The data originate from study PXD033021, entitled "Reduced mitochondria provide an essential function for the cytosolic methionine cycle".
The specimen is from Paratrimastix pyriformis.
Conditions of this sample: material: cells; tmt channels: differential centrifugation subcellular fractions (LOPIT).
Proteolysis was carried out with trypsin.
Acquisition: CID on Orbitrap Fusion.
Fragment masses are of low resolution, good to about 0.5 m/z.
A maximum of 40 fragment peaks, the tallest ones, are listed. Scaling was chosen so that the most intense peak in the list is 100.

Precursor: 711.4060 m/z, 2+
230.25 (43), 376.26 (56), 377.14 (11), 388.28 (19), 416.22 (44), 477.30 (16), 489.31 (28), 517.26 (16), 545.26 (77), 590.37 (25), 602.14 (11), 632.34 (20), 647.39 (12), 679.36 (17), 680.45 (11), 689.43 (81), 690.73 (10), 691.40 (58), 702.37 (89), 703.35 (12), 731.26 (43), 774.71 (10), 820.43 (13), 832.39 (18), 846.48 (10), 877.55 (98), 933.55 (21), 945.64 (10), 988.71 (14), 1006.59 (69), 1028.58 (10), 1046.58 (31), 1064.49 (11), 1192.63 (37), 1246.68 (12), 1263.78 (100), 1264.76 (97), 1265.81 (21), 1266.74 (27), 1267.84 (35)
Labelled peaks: 376.26 (y1+); 489.31 (y2+); 590.37 (y3+); 691.40 (y4+); 820.43 (y5+); 877.55 (y6+); 1006.59 (y7+); 416.22 (b1+); 545.26 (b2+); 731.26 (b4+); 832.39 (b5+); 933.55 (b6+); 1046.58 (b7+); 1028.58 (b7-H2O+); 388.28 (a1+); 517.26 (a2+); 702.37 (parent-H2O++); 377.14 (y1+ M+1)
Putative peptide: [TMT6plex]-WEGETTLK[TMT6plex]
Est. probability: 0.99
Modifications: a TMT 6/10/11-plex tag on the N-terminus and a TMT 6/10/11-plex tag on K8; Molecular formula: C59[13C]8H106N12[15N]2O19; Monoisotopic mass: 1420.7968 Da; Intensity explained: 54%; Protein match: Uncharacterized protein (PAPYR_3595, A0ABQ8UP40); Observed mass: 1420.797 Da; Order not fixed by the main ion series: none